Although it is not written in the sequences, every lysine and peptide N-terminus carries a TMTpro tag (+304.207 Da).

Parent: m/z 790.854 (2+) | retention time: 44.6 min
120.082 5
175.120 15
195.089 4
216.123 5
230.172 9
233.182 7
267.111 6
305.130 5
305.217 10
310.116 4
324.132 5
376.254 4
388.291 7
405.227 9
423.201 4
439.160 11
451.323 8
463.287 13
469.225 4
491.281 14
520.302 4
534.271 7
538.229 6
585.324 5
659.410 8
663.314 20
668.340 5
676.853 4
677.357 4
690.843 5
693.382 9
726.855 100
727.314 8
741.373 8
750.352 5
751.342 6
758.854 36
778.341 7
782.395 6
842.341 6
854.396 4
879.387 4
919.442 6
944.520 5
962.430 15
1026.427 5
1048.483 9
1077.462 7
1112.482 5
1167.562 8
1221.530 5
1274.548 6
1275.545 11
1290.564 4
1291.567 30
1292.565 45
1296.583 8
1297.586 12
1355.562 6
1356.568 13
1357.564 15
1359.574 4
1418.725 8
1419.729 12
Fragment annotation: imm(F) = 120.082 | y1 = 175.120 | y2-NH3 = 305.130 | cleaved tag = 305.217 | b1 = 376.254 | y3-CH4SO = 405.227 | a2 = 463.287 | y3 = 469.225 | b2 = 491.281 | y4-CH4SO = 534.271 | y5-CH4SO = 663.314 | y5 = 727.314 | p-CH4SO²⁺ = 758.854 | y6-CH4SO = 778.341 | y6 = 842.341 | b5 = 854.396 | y7-CH4SO = 879.387 | b6-CH4SO = 919.442 | y8-CH4SO = 1026.427 | b7-CH4SO = 1048.483 | b7 = 1112.482
Possible identities: {"ADM(ox)TDEEFM(ox)R": "fairly confident"}
Mods: oxidation on M3 and oxidation on M9 | Formula: C58[13C]7H102N14[15N]2O25S2 | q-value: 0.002 | Source protein: Protein bassoon (Bsn, O88737) | Protein positions: 849-858 | Neutral mass: 1579.693 Da

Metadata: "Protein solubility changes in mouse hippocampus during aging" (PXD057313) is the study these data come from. Source organism: Mus musculus. Hippocampal tissue fractions run on short gels, in-gel trypsin digestion, TMT18-plex labelling, pooled, basic pH RP fractionation, nano C18 90 min gradient LC-MS/MS on Orbitrap Exploris 480, data-dependent HCD. Recorded for this sample: run type: fraction series; material: hippocampus; fraction: 20. The sample was digested using trypsin. Fragment spectra were generated by HCD and measured on Orbitrap Exploris 480.